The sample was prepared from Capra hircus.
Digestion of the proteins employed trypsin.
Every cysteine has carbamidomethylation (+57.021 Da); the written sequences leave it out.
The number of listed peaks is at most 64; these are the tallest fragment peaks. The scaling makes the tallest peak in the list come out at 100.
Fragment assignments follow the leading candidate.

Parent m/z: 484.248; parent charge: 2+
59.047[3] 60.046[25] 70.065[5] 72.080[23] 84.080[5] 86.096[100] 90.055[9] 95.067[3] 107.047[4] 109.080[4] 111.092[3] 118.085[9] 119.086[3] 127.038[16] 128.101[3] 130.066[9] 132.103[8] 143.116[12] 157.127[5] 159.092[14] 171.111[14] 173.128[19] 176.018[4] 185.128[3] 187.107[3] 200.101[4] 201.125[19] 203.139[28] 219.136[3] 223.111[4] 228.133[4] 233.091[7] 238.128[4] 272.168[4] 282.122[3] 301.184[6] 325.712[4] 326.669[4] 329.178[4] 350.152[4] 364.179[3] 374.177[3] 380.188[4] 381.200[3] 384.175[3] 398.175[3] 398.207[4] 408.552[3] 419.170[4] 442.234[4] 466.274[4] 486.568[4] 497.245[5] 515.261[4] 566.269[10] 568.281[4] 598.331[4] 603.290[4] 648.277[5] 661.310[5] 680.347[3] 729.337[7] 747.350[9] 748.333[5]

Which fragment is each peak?
- imm. S, 60.046
- imm. V, 72.080
- imm. L/I, 86.096
- y1, 90.055
- a2, 143.116
- imm. W, 159.092
- b2, 171.111
- y2-H2O, 185.128
- y2, 203.139
- b3, 228.133
- a4, 301.184
- b4, 329.178
- b5-H2O, 497.245
- b5, 515.261
- b7-H2O, 747.350

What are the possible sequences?
* VAGTWYSLA (confident, 99%)

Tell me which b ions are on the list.
b2, b3, b4 and b5.

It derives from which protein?
Beta-lactoglobulin (LGB, P02756), residues 33 to 41 (other genes whose proteins hold it: 3).

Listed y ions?
y1 and y2.

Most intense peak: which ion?
The identity of the m/z 86.096 peak is imm. L/I: the immonium ion of leucine or isoleucine.